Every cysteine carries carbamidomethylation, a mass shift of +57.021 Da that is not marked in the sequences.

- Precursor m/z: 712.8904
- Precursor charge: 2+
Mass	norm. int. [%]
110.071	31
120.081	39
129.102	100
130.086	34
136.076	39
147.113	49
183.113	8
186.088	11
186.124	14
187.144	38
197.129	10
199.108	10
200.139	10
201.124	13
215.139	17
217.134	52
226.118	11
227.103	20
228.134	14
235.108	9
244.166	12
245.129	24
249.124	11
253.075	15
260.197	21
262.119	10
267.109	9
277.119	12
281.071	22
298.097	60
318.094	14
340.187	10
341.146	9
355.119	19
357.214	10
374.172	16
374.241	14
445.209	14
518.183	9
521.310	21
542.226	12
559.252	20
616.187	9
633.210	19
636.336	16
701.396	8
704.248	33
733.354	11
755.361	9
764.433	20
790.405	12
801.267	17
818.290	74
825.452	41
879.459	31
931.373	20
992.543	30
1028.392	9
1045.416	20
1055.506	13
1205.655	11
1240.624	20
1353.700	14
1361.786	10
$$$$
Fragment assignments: none made
Sequence: none found
Measured neutral mass: 1423.766 Da

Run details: Sampled organism(s): Borreliella burgdorferi. Sample conditions: run type: fraction series; strain: B31-5A4; extract: total proteome, high pH reversed-phase fractionation; fraction: fraction 7.